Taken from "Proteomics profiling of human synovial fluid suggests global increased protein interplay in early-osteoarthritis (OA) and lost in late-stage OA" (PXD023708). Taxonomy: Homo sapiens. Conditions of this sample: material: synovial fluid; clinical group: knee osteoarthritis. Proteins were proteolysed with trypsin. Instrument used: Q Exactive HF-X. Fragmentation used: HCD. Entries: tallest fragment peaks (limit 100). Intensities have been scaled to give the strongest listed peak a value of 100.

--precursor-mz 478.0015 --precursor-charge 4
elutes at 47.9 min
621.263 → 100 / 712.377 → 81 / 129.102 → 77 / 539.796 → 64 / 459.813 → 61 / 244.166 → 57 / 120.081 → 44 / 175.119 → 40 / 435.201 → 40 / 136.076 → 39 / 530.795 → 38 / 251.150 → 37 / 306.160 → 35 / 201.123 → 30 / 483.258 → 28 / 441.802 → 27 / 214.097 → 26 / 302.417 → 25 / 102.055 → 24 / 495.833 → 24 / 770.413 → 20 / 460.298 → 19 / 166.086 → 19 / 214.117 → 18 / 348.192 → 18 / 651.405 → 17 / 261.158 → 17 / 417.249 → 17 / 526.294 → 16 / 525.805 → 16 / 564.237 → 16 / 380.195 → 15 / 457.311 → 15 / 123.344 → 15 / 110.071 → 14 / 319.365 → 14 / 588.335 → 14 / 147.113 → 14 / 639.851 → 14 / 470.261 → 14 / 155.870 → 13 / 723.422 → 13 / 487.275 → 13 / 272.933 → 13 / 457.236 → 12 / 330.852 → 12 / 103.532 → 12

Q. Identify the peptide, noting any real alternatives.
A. LHELQEKLSPLGEEMR
Probability: 99%

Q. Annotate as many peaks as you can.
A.
621.263 y5
539.796 b9++
175.119 y1
435.201 y3
530.795 b9-H2O++
251.150 b2
306.160 y2
102.055 Imm-E
564.237 y4
380.195 b3
110.071 Imm-H
487.275 b8-H2O++

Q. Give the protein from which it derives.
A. Apolipoprotein A-I (APOA1, P02647), residues 158 to 173.

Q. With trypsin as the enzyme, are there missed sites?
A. n = 1; after K7.

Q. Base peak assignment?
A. Ion: y5. m/z: 621.263. Corresponds to the last 5 residues (GEEMR), charge 1+.

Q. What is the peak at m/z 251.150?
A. m/z 251.150 represents b2, namely the first 2 residues (LH), charge 1+.